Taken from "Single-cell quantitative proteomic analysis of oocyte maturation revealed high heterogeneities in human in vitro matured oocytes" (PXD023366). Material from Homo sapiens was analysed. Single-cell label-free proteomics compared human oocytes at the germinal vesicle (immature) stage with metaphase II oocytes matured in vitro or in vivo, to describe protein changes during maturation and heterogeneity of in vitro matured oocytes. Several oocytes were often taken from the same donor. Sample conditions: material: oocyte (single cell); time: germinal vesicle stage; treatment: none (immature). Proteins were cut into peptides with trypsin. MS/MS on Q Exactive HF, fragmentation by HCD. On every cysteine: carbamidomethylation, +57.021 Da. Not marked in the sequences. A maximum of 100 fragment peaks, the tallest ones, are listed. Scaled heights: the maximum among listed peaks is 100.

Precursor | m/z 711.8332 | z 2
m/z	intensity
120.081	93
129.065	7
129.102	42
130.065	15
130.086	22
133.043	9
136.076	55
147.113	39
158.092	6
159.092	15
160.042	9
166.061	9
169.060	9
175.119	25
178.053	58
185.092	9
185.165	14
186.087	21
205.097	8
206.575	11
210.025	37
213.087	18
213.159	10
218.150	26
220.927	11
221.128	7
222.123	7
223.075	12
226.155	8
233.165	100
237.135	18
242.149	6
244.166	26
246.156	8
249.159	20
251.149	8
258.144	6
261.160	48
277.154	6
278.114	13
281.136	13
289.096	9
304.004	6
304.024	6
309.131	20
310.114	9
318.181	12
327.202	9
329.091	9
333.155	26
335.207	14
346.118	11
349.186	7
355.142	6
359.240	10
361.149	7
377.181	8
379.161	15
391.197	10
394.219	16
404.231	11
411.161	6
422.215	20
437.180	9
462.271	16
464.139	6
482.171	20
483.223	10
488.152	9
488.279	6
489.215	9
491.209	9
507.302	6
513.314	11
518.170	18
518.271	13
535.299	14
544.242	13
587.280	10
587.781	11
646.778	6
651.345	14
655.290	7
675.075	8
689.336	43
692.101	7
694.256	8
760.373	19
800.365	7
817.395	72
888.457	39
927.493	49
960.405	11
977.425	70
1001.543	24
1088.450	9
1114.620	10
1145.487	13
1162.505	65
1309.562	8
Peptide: IFGQCGAGNNWAK - almost certain, 99%
Elemental formula: C62H91N19O18S | Calculated monoisotopic mass: 1421.6510 Da | Mass error: +0.6 ppm | Matched intensity: 46% | Cleavages seen: 11 of 12 | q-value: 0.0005 | Specificity: one end was not made by the enzyme
Interpreted peaks:
mz,ion
147.113,y1+
218.150,y2+
404.231,y3+
518.271,y4+
689.336,y6+
760.373,y7+
817.395,y8+
977.425,y9+
489.215,y9++
1162.505,y11+
1309.562,y12+
655.290,y12++
261.160,b2+
318.181,b3+
129.102,y1-H2O+
130.086,y1-NH3+
800.365,y8-NH3+
960.405,y9-NH3+
1088.450,y10-NH3+
1145.487,y11-NH3+
646.778,y12-NH3++
233.165,a2+
186.087,internal GAG
289.096,internal CGA
333.155,internal FGQ
346.118,internal GQC
120.081,immonium F
133.043,immonium C(cam)
159.092,immonium W